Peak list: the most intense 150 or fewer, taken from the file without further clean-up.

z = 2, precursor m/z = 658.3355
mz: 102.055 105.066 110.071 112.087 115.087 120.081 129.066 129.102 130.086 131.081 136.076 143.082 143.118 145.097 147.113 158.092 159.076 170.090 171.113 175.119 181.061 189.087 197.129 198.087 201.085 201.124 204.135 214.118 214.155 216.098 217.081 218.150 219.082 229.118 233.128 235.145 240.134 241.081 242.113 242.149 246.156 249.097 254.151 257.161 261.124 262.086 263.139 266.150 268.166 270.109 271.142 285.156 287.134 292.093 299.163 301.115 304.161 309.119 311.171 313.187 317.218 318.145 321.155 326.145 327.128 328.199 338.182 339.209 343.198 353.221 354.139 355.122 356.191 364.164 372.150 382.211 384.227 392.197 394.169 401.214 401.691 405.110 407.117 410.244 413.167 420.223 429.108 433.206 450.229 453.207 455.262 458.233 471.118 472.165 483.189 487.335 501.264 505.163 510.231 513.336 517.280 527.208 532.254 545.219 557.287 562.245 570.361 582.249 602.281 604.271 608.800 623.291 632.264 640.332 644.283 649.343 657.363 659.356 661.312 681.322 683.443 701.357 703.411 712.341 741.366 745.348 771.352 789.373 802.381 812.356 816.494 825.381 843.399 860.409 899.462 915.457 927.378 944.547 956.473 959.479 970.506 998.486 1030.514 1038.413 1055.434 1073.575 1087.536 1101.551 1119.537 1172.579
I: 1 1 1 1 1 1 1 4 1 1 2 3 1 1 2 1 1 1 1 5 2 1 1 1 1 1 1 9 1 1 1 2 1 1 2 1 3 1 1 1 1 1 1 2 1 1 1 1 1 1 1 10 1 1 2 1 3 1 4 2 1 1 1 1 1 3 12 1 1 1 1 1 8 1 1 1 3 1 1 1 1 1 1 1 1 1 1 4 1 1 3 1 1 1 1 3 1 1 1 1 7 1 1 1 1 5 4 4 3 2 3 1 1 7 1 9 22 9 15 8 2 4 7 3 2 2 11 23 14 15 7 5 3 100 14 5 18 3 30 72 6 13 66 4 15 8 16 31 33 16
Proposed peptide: VPYGPTVNSPER (very strong)
Chemical formula: C58H90N16O19 | Monoisotopic mass: 1314.6568 Da | Mass error: -0.3 ppm | Bonds covered: 9 of 11 | Precursor neutral mass: 1314.656 Da | Stretches of unproven order: P5-T6, N8-S9
Marked peaks: 102.06 [imm. E], 112.09 [imm. R-NH3], 136.08 [imm. Y], 158.09 [y1-NH3], 175.12 [y1], 197.13 [b2], 287.13 [y2-NH3], 304.16 [y2], 401.21 [y3], 450.23 [y8++], 602.28 [y5], 608.80 [y11++], 701.36 [y6], 899.46 [y8], 915.46 [b9], 956.47 [y9], 1119.54 [y10]

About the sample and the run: Species sampled: Polytomella sp. SAG 198.80. Digestion protease: trypsin. Instrument of acquisition: Q Exactive HF.